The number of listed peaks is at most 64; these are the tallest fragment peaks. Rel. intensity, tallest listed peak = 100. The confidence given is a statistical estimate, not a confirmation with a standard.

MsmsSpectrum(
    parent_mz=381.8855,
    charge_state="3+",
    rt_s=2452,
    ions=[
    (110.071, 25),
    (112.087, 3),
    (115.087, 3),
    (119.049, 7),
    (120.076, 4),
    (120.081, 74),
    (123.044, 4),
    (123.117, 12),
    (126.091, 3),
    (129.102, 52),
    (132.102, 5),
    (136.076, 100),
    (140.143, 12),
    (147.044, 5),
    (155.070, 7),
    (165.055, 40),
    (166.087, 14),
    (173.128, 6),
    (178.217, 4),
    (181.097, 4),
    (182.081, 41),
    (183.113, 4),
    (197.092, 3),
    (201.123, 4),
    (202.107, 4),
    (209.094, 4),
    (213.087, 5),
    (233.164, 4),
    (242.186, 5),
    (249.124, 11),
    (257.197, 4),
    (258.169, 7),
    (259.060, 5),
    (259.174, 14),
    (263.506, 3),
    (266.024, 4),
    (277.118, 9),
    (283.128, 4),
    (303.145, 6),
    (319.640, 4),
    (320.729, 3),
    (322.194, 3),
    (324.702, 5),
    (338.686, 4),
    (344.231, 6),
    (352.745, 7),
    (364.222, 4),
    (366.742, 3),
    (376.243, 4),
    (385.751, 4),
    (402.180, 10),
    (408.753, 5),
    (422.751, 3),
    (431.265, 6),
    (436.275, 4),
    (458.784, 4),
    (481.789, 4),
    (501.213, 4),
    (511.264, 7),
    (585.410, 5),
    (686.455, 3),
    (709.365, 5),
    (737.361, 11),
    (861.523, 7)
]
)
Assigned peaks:
120.081: F immonium
129.102: b2++
136.076: Y immonium
173.128: internal SI-CO
182.081: y1
183.113: internal SI-H2O
201.123: internal SI
249.124: internal FE-CO
257.197: b2
277.118: internal FE
283.128: y2
344.231: internal KKS
366.742: b6++
422.751: b7-NH3++
431.265: b7++
481.789: b8++
585.410: b5
861.523: b7
Likeliest peptide: KKKSIFETY
Confidence in the match: high, 99%
PTMs: none | Chemical formula: C54H86N12O15 | Explained intensity: 52% | Protein match: DIS3-like exonuclease 2 (DIS3L2, Q8IYB7) | Residues: 45-53 | Protein's organism: Homo sapiens | Observed mass: 1142.635 Da

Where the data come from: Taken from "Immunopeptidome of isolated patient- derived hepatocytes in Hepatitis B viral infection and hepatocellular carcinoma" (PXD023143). Sample species: Homo sapiens. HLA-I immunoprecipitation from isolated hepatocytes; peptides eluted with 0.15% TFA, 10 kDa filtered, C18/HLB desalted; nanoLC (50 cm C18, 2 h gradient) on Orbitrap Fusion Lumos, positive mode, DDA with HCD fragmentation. These are peptides measured without any protease digest. Data were collected with HCD fragmentation on Orbitrap Fusion Lumos.